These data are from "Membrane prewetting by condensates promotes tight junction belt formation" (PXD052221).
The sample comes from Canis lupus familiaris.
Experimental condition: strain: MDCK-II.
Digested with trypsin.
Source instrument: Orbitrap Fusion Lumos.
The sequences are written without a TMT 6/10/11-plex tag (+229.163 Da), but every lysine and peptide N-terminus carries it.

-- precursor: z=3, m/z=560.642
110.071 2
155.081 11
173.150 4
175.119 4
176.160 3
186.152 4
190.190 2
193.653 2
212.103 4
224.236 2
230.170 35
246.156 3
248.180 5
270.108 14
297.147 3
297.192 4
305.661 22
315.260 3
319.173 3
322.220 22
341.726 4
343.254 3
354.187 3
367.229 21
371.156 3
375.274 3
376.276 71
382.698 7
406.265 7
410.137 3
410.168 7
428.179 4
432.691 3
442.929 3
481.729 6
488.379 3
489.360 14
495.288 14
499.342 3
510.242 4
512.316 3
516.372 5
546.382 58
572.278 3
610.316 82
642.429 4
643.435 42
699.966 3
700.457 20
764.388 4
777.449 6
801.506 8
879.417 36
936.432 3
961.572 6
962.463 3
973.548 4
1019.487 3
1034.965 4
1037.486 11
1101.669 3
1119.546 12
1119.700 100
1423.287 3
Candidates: {"HQDPGDTGPGIK": "secure, 99%"}
Modified residues: only the fixed ones
Calculated monoisotopic mass: 1678.9044 Da
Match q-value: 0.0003
Protein's organism: Canis lupus
Residues the ladder does not order: none
Labelled peaks: imm(H) = 110.071, int(PG) = 155.081, int(GPG) = 212.103, intact tag = 230.170, int(DPG) = 270.108, b3-NH3++ = 297.147, b3++ = 305.661, y4++ = 322.220, b4++ = 354.187, b1 = 367.229, int(PGDT) = 371.156, y1 = 376.276, b5++ = 382.698, int(PGDTG) = 428.179, b7-H2O++ = 481.729, y2 = 489.360, b2 = 495.288, b8-H2O++ = 510.242, y3 = 546.382, b3 = 610.316, y4 = 643.435, y5 = 700.457, b5 = 764.388, y6 = 801.506, b6 = 879.417, y8 = 973.548, b8 = 1037.486